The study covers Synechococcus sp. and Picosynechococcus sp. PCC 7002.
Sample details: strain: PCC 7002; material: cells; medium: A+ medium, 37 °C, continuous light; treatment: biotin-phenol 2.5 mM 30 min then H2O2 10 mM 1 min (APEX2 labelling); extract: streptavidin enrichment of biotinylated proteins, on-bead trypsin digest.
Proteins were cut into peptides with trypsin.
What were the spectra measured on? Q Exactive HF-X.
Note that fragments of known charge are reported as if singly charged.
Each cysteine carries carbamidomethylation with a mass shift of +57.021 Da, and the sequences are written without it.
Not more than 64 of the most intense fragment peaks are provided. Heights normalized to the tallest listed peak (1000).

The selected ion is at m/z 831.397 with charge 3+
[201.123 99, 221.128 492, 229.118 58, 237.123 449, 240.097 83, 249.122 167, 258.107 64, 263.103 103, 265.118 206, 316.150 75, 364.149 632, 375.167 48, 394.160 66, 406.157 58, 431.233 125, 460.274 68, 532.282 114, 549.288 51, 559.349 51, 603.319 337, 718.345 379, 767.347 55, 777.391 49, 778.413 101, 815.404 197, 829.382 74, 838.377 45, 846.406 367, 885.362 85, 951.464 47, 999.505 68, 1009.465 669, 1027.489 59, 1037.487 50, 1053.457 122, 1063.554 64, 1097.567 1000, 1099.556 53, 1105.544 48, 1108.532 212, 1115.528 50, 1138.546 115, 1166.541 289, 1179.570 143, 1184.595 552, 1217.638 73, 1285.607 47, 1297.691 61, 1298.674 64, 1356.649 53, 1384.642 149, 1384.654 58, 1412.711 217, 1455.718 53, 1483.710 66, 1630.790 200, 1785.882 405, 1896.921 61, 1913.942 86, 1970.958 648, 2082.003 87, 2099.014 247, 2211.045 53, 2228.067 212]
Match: no peptide assigned